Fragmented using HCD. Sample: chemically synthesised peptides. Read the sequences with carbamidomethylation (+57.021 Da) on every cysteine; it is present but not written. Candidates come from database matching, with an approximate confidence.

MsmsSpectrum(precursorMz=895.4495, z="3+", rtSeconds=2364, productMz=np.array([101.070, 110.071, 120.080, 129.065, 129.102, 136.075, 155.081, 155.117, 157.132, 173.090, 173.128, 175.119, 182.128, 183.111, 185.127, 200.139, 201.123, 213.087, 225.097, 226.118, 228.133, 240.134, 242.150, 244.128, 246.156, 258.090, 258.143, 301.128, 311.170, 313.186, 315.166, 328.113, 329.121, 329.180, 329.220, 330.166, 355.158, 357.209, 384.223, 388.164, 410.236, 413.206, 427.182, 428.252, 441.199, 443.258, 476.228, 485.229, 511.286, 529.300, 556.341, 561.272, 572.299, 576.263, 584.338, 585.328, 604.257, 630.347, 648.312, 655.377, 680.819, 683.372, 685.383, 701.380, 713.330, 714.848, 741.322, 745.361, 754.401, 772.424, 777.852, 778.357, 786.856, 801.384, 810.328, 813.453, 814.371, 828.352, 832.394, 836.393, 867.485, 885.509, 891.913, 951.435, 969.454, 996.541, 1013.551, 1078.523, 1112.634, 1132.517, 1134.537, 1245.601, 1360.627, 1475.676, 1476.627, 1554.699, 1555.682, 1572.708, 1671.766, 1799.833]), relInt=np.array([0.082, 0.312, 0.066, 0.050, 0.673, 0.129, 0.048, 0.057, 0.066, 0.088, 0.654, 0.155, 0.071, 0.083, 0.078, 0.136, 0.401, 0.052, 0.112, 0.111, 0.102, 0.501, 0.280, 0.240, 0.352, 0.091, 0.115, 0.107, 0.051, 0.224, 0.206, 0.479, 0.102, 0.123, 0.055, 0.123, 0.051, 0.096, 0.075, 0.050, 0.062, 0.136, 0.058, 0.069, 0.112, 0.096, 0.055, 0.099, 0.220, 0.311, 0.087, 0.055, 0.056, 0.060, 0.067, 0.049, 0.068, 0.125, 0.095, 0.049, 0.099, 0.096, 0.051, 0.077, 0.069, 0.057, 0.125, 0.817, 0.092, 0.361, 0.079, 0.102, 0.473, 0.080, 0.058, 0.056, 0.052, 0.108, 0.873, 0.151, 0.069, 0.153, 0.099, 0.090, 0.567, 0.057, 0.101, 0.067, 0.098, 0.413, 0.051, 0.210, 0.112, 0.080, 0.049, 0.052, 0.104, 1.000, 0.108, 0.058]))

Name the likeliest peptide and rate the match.
SLEKATAAIQVPDDIYHSPSWEAR
How sure: high

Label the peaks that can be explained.
y13 (1572.708), y7 (832.394), y6 (745.361), a2 (173.128), y8 (969.454), EK-H2O internal (240.134), PDD internal (328.113), y13^2 (786.856), y9 (1132.517), b2 (201.123), b8 (772.424), y2 (246.156), imm(H) (110.071), b5 (529.300), IQ internal (242.150), ATA internal (244.128), AIQ internal (313.186), b5-H2O (511.286), y10 (1245.601), ATAA internal (315.166), y1 (175.119), b9 (885.509), y14^2 (836.393), KA internal (200.139), imm(Y) (136.075), b6 (630.347), PDDIYH internal (741.322), b3 (330.166), EKA internal (329.180), EK internal (258.143), PDDI internal (441.199), HS internal (225.097), y11 (1360.627), ATA-H2O internal (226.118), y14 (1671.766), YH internal (301.128), y13-NH3 (1555.682), QV internal (228.133), y13-H2O^2 M+1 (778.357), b10 (1013.551), y8^2 (485.229), y11^2 (680.819), y15-NH3^2 (891.913), b11 (1112.634), b9^2 (443.258), b7-H2O (683.372), y5 (648.312), b8-H2O (754.401), y8-H2O (951.435), AT internal (173.090), b2-H2O (183.111), imm(Q) (101.070), y13-H2O^2 (777.852), AI internal (185.127), b7 (701.380), AAIQ internal (384.223), b9-H2O (867.485), PDDIY internal (604.257), y19^2 (1078.523), AI-CO internal (157.132), y15 (1799.833), VPDD internal (427.182), b10-NH3 (996.541), y8-H2O^2 (476.228), y4 (561.272), PD internal (213.087), y13-H2O (1554.699), EKA-H2O internal (311.170), YHS internal (388.164), AT-H2O internal (155.081)